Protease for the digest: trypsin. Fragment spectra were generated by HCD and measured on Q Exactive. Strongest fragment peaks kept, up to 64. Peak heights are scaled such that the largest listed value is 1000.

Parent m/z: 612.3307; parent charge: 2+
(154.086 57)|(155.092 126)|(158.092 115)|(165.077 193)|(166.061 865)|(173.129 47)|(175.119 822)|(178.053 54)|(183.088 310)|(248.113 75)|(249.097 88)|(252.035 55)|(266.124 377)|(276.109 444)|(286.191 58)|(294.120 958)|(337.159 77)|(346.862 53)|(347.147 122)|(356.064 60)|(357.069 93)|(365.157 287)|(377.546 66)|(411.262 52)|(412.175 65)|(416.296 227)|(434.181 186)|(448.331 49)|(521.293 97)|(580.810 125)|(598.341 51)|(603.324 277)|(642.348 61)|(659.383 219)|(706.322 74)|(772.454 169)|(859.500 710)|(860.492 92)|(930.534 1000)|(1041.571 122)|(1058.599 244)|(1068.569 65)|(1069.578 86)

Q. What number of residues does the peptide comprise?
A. It has 10 residues.

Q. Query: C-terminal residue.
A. Arginine, i.e. R.

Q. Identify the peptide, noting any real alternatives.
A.
* (fo)-HQASINELKR	good, 90%

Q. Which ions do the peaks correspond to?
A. 158.092 y(1)-NH3 | 166.061 b(1) | 175.119 y(1) | 266.124 a(2) | 276.109 b(2)-H2O | 286.191 y(2)-NH3 | 294.120 b(2) | 337.159 a(3) | 347.147 b(3)-H2O | 365.157 b(3) | 416.296 y(3) | 434.181 b(4)-H2O | 521.293 y(9)-NH3^2+ | 603.324 precursor-H2O^2+ | 659.383 y(5) | 859.500 y(7) | 930.534 y(8) | 1041.571 y(9)-NH3 | 1058.599 y(9)

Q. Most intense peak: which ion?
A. That peak, m/z 930.534, is y(8): the last 8 residues (ASINELKR), charge 1+.

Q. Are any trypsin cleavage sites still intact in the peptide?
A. Cleavage was missed after K9, for a total of 1.

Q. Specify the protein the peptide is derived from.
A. Band 4.1-like protein 1 (Epb41l1, Q9Z2H5), residues 507 to 516.